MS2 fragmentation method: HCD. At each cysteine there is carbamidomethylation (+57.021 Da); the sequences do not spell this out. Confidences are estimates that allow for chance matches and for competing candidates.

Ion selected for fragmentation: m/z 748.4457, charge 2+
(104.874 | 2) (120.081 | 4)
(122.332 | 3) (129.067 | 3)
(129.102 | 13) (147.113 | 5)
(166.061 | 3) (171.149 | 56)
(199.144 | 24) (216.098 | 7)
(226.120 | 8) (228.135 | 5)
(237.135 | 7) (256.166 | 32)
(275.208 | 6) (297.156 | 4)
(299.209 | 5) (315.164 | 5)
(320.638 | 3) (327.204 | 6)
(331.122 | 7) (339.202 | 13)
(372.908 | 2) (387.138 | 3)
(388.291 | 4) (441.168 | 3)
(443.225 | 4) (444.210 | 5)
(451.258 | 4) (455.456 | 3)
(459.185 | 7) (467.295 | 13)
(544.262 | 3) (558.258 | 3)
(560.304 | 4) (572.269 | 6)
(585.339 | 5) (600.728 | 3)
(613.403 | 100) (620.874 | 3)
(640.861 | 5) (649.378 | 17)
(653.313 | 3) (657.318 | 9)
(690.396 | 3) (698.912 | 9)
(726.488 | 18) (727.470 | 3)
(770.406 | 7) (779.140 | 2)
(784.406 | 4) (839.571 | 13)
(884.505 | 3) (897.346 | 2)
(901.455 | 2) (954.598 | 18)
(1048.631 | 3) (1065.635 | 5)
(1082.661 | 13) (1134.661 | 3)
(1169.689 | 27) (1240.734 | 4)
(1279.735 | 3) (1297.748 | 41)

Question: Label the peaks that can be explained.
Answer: 147.113 y1 | 275.208 y2 | 388.291 y3 | 613.403 y5 | 726.488 y6 | 839.571 y7 | 954.598 y8 | 1082.661 y9 | 1169.689 y10 | 1240.734 y11 | 1297.748 y12 | 649.378 y12^2 | 698.912 y13^2 | 199.144 b2 | 256.166 b3 | 327.204 b4 | 657.318 b7 | 770.406 b8 | 129.102 y1-18 | 1065.635 y9-17 | 1279.735 y12-18 | 640.861 y12-17^2 | 690.396 y13-17^2 | 171.149 a2 | 299.209 a4 | 129.067 int. GA | 216.098 int. SQ | 226.120 int. PQ | 228.135 int. VGA | 315.164 int. VGAS | 339.202 int. IPQ | 444.210 int. SQDI | 467.295 int. PQLK

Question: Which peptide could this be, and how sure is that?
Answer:
1) VVGASQDIIPQLKK | 99%

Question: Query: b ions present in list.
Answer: b2, b3, b4, b7 and b8.

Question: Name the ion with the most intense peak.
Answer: That peak, m/z 613.403, is y5: the last 5 residues (PQLKK), charge 1+.

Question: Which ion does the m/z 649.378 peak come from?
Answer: m/z 649.378 is identified as y12^2, representing the last 12 residues (GASQDIIPQLKK), charge 2+.